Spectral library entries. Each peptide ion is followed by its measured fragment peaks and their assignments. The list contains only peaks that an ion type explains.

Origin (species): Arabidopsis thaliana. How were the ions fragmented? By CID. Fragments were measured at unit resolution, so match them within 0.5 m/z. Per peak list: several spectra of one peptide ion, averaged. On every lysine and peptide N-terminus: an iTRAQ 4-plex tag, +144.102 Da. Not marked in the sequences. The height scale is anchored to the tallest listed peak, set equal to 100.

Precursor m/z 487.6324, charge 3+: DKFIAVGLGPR
m/z 260.24 i 5 annotation b1
m/z 396.92 i 71 annotation b4 2+
m/z 432.46 i 100 annotation b5 2+
m/z 442.31 i 15 annotation y4
m/z 510.43 i 34 annotation b7 2+
m/z 598.41 i 29 annotation y6
m/z 599.45 i 9 annotation y6 M+1
m/z 669.42 i 47 annotation y7
m/z 863.54 i 11 annotation b5
Probability: 99%

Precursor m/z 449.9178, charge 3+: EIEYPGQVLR
m/z 136.14 i 3 annotation Y immonium
m/z 288.25 i 7 annotation y2
m/z 335.37 i 100 annotation y6 2+
m/z 387.38 i 14 annotation y3
m/z 416.99 i 20 annotation y7 2+
m/z 481.34 i 14 annotation y8 2+ or b7 2+
m/z 515.32 i 12 annotation y4
m/z 516.28 i 19 annotation b3
m/z 517.23 i 2 annotation b3 M+1
m/z 530.80 i 12 annotation b8 2+
m/z 572.31 i 14 annotation y5
m/z 573.30 i 4 annotation y5 M+1
m/z 669.43 i 14 annotation y6
m/z 670.44 i 3 annotation y6 M+1
m/z 679.36 i 60 annotation b4
m/z 680.31 i 6 annotation b4 M+1
m/z 833.52 i 2 annotation b6
Probability: 99%

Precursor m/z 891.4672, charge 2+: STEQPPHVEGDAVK
m/z 390.38 i 3 annotation y2
m/z 461.38 i 19 annotation y3
m/z 572.31 i 6 annotation b4-H2O
m/z 590.27 i 58 annotation b4
m/z 687.43 i 4 annotation b5
m/z 744.50 i 2 annotation y6-H2O
m/z 746.55 i 3 annotation b13 2+
m/z 861.54 i 9 annotation y7
m/z 862.56 i 3 annotation y7 M+1
m/z 921.44 i 7 annotation b7
m/z 922.53 i 2 annotation b7 M+1
m/z 998.57 i 13 annotation y8
m/z 999.51 i 5 annotation y8 M+1
m/z 1020.47 i 10 annotation b8
m/z 1021.52 i 3 annotation b8 M+1
m/z 1095.62 i 18 annotation y9
m/z 1096.61 i 6 annotation y9 M+1
m/z 1149.56 i 9 annotation b9
m/z 1150.56 i 3 annotation b9 M+1
m/z 1192.65 i 100 annotation y10
m/z 1193.61 i 47 annotation y10 M+1
m/z 1302.68 i 2 annotation y11-H2O
m/z 1303.72 i 10 annotation y11-NH3
m/z 1321.61 i 23 annotation b11
m/z 1392.70 i 2 annotation b12
m/z 1491.73 i 10 annotation b13
m/z 1492.73 i 6 annotation b13 M+1
Probability: 99%

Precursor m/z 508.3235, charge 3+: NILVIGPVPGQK
m/z 291.33 i 7 annotation y1
m/z 413.87 i 27 annotation y7 2+
m/z 485.52 i 9 annotation b3
m/z 573.40 i 100 annotation y4
m/z 574.40 i 12 annotation y4 M+1
m/z 697.54 i 30 annotation b5
m/z 698.58 i 4 annotation b5 M+1
m/z 769.51 i 12 annotation y6
m/z 950.63 i 30 annotation b8
m/z 951.66 i 8 annotation b8 M+1
Probability: 99%

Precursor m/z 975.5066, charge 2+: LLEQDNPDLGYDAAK
m/z 362.36 i 6 annotation y2
m/z 371.35 i 5 annotation b2
m/z 500.29 i 21 annotation b3
m/z 548.28 i 13 annotation y4
m/z 549.37 i 4 annotation y4 M+1
m/z 628.41 i 16 annotation b4
m/z 726.46 i 4 annotation b5-NH3
m/z 743.44 i 100 annotation b5
m/z 768.44 i 43 annotation y6
m/z 769.41 i 20 annotation y6 M+1
m/z 829.53 i 6 annotation a6
m/z 840.44 i 9 annotation b6-NH3
m/z 857.48 i 70 annotation b6
m/z 858.51 i 31 annotation b6 M+1
m/z 881.48 i 66 annotation y7
m/z 882.53 i 25 annotation y7 M+1
m/z 996.63 i 11 annotation y8
m/z 1052.51 i 6 annotation b8-NH3
m/z 1069.47 i 52 annotation b8
m/z 1070.51 i 21 annotation b8 M+1
m/z 1093.54 i 82 annotation y9
m/z 1094.53 i 43 annotation y9 M+1
m/z 1154.63 i 5 annotation a9
m/z 1182.53 i 24 annotation b9
m/z 1183.64 i 15 annotation b9 M+1
m/z 1189.66 i 6 annotation y10-H2O
m/z 1207.60 i 83 annotation y10
m/z 1208.59 i 45 annotation y10 M+1
m/z 1239.67 i 8 annotation b10
m/z 1240.68 i 5 annotation b10 M+1
m/z 1322.61 i 25 annotation y11
m/z 1323.61 i 13 annotation y11 M+1
m/z 1402.73 i 6 annotation b11
m/z 1433.67 i 11 annotation y12-NH3
m/z 1434.56 i 7 annotation y12-NH3 M+1
m/z 1450.68 i 14 annotation y12
m/z 1451.69 i 7 annotation y12 M+1
m/z 1517.68 i 24 annotation b12
m/z 1518.80 i 18 annotation b12 M+1
m/z 1561.78 i 6 annotation y13-H2O
m/z 1579.78 i 10 annotation y13
m/z 1580.71 i 10 annotation y13 M+1
m/z 1588.77 i 7 annotation b13
m/z 1659.74 i 13 annotation b14
m/z 1660.82 i 12 annotation b14 M+1
m/z 1692.90 i 10 annotation y14
Probability: 99%